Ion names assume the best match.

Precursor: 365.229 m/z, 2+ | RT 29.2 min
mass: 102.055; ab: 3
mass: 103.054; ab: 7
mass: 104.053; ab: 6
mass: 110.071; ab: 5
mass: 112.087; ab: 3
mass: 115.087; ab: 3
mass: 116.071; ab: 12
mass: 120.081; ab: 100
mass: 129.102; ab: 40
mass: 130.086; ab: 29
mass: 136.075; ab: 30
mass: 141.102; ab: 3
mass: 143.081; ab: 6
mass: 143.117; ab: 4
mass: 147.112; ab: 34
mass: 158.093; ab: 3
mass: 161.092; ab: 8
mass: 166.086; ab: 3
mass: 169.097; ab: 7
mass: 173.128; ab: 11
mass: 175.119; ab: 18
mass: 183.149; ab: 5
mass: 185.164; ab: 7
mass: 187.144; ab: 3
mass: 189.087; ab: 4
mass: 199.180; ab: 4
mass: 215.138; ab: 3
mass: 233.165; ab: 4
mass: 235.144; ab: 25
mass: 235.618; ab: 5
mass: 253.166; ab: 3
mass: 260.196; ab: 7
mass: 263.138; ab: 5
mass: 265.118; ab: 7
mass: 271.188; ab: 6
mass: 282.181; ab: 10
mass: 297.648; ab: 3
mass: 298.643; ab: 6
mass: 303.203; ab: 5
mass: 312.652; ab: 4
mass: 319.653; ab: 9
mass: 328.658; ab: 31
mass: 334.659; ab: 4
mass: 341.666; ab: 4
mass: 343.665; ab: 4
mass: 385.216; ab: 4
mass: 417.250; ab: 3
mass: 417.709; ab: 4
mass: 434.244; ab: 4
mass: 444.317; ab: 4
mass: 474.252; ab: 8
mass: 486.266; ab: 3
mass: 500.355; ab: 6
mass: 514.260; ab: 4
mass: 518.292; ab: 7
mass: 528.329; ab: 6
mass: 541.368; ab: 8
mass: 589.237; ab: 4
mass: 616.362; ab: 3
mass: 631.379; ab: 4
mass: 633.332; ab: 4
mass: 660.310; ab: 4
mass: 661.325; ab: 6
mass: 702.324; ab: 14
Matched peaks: 129.10: y1-18, 130.09: y1-17, 147.11: y1, 161.09: a2, 189.09: b2, 260.20: y2, 271.19: y5^2+, 444.32: y4, 541.37: y5
Match: STPALLK
Probability correct: 80%
Alternative assignments: STPAILK, probability 5%
Mass alone cannot separate the I and L versions.

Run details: The proteins underwent trypsin digestion. The mass spectrometer used for acquisition was Q Exactive HF.